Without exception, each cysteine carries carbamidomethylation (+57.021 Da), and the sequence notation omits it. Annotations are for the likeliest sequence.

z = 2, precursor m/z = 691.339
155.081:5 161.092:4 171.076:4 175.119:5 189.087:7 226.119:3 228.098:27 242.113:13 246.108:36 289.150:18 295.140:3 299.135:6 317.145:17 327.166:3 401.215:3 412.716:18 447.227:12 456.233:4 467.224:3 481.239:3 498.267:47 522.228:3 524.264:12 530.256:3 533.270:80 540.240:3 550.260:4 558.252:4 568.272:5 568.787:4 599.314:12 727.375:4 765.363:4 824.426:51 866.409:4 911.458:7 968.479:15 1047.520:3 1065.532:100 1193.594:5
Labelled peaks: y(1)+ = 175.119 | y(3)+ = 401.215 | y(4)+ = 498.267 | y(5)+ = 599.314 | y(6)+ = 727.375 | y(7)+ = 824.426 | y(7)++ = 412.716 | y(8)+ = 911.458 | y(8)++ = 456.233 | y(9)+ = 968.479 | y(10)+ = 1065.532 | y(10)++ = 533.270 | y(11)++ = 568.787 | y(12)+ = 1193.594 | b(2)+ = 189.087 | b(3)+ = 246.108 | b(4)+ = 317.145 | b(7)+ = 558.252 | y(4)-NH3+ = 481.239 | y(8)-H2O++ = 447.227 | y(10)-H2O+ = 1047.520 | y(10)-H2O++ = 524.264 | b(2)-H2O+ = 171.076 | b(3)-H2O+ = 228.098 | b(4)-H2O+ = 299.135 | b(7)-H2O+ = 540.240 | a(2)+ = 161.092 | a(4)+ = 289.150 | a(7)+ = 530.256 | internal PG = 155.081 | internal PQ = 226.119 | internal PGS = 242.113 | internal PQT = 327.166 | internal PGSPQ = 467.224 | internal PGSPQT = 568.272
Proposed peptide: TSGAPGSPQTPPER
Estimated probability: 0.99
Alternatives: none
Modified residues: none; Share of listed intensity explained: 97%; Measured neutral mass: 1380.663 Da; Order taken from the database: T1-S2, P12-E13

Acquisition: Conditions of this sample: run type: standard. The data were collected using HCD fragmentation. Material: synthetic peptides.